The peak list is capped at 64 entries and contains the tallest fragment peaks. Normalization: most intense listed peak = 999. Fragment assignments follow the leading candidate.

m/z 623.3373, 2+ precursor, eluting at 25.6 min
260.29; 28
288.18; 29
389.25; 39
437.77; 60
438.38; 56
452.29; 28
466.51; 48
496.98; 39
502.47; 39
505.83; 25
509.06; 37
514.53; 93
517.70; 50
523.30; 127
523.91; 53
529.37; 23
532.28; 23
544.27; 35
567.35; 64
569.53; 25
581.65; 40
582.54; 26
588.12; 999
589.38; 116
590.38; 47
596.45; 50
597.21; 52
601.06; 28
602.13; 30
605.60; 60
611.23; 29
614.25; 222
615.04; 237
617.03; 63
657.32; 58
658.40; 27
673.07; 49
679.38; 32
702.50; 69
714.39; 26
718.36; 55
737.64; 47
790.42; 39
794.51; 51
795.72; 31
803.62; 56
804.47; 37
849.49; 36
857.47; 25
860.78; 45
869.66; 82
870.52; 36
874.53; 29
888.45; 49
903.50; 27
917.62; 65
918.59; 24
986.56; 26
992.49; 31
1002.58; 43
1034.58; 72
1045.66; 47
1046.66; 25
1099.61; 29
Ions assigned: 588.12: y10++, 614.25: precursor-H2O++, 523.30: y9++, 589.38: y5+, 514.53: y9-H2O++, 702.50: y6+, 917.62: y8+, 657.32: b6+, 803.62: y7+, 590.38: y5+ 13C, 1045.66: y9+, 389.25: y3+, 502.47: y4+, 804.47: y7+ 13C, 544.27: b5+, 1099.61: b10+, 260.29: y2+, 658.40: b6+ 13C, 986.56: b9+, 857.47: b8+, 1046.66: y9+ 13C, 918.59: y8+ 13C
Assignment: AEQNTLSLEIK (near certain)
Mods: none; Chemical formula: C53H92N14O20; Precursor mass error: -1.0 ppm; Backbone bonds with an ion: 10 of 10; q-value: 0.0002; Source protein: Anaerobic sulfite reductase subunit A (B2M23_17880, A0AAC9W4G6); Location: 161-171; Protein's organism: Eubacterium limosum; Observed mass: 1244.660 Da; Stretches of unproven order: none

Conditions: The analysed material came from Eubacterium limosum. enzyme=trypsin. The measurements were made on Orbitrap Fusion. Fragment masses are of low resolution, good to about 0.5 m/z.